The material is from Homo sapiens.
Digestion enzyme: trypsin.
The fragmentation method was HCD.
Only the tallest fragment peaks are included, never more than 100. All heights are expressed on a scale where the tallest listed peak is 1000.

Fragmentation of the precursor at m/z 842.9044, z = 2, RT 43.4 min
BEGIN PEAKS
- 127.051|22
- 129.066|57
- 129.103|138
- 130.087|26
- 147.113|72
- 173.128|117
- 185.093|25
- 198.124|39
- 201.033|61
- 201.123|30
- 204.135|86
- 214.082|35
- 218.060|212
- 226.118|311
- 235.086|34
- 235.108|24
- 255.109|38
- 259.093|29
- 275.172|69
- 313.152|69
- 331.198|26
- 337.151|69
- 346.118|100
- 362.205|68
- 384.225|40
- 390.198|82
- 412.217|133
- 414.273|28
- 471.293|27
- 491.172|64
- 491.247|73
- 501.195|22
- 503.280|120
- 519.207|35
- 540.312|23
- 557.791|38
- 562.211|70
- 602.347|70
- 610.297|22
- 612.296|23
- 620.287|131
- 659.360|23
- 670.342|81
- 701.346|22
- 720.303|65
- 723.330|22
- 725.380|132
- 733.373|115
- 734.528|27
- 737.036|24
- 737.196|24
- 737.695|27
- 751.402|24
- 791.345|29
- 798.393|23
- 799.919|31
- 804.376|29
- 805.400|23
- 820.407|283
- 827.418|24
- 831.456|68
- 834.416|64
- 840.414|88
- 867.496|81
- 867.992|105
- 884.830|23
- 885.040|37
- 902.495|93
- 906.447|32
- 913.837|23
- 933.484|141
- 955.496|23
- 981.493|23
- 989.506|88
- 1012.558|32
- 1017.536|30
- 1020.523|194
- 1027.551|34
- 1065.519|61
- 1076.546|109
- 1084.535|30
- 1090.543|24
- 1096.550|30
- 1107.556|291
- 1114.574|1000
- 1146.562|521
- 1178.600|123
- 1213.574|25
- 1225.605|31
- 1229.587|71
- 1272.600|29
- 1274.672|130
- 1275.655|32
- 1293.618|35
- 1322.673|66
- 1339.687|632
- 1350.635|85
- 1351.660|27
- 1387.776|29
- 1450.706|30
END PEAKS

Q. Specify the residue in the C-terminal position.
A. Lysine, symbol K.

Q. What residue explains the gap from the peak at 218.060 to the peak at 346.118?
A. Subtraction gives 128.058, which matches the residue mass of glutamine (Q) (128.059).

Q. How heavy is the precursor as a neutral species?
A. Evaluating 2 × (m/z − 1.00728) gives 1683.794 Da.

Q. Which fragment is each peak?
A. 147.113 [y1 +K], 204.135 [y2 +G], 275.172 [y3 +A], 390.198 [y4 +D], 503.280 [y5 +L], 602.347 [y6 +V], 831.456 [y8 +TQ], 902.495 [y9 +A], 1114.574 [y11 +PD], 557.791 [y11^2+], 1339.687 [y13 +PQ], 670.342 [y13^2+], 218.060 [b2 +GC(+57.02)], 346.118 [b3 +Q], 129.103 [y1-H2O], 130.087 [y1-NH3], 1225.605 [y12-NH3], 1322.673 [y13-NH3], 1450.706 [y14-NH3], 725.380 [y14-H2O^2+], 612.296 [internal PDATQV]

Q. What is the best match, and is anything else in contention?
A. {"GC(+57.02)QPQPDATQVLDAGK": 0.99}
Likely interfering peptide: SPQVKPASTMGMGPLGK (2+, m/z 843.44): 185.093 [b2], 313.152 [b3], 412.217 [b4], 414.273 [y4], 471.293 [y5], 540.312 [b5], 659.360 [y7], 1146.562 [y12]